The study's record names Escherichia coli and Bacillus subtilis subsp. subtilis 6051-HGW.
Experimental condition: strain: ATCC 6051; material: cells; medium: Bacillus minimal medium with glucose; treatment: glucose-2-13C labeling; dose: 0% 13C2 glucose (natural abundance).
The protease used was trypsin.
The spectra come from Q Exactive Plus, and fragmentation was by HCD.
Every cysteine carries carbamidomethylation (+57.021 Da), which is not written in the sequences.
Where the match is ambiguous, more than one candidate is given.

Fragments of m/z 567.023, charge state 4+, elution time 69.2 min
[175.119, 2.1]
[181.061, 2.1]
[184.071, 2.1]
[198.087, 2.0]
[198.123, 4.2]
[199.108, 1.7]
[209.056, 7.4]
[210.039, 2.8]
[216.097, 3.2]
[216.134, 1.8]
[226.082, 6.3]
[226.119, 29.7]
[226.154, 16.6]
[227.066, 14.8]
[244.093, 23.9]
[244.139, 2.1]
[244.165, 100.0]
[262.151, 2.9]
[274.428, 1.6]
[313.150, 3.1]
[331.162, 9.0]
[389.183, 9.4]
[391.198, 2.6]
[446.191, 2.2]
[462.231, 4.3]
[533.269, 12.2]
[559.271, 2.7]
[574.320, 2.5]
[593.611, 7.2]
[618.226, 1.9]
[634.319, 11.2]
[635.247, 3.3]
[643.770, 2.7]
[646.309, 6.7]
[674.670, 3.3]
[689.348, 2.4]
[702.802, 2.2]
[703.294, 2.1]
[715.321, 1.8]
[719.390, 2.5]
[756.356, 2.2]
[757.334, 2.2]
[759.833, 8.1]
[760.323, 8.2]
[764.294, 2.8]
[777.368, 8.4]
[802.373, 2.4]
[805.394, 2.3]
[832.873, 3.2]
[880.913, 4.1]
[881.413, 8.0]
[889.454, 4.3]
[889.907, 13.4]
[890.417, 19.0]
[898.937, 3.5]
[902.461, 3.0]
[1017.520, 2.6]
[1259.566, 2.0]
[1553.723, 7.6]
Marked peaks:
y2: 244.165
y5: 574.320
y6: 689.348
y8: 889.454
y9: 1017.520
y15++: 898.937
y17+++: 674.670
b2: 244.093
b15++: 889.907
y2-H2O: 226.154
y15-NH3++: 890.417
b2-H2O: 226.082
b2-NH3: 227.066
a2: 216.097
a3: 313.150
int QP-CO: 198.123
int SK: 216.134
int QP: 226.119
int DSK: 331.162
int PQY: 389.183
int DSKD: 446.191
int PQYMD: 635.247
int PQYMDE: 764.294
Best hit: DQPQYMDELKQSIDSKDPK
Estimated probability: 90%
Next best: none close
Modified residues: none; Molecular formula: C96H153N25O36S; Theoretical neutral mass: 2264.0631 Da; Cleavages seen: 8 of 18; Species: Bacillus subtilis; Order taken from the database: D1-Q2, P3-Q4, Y5-K10, S12-I13, K16-D17, P18-K19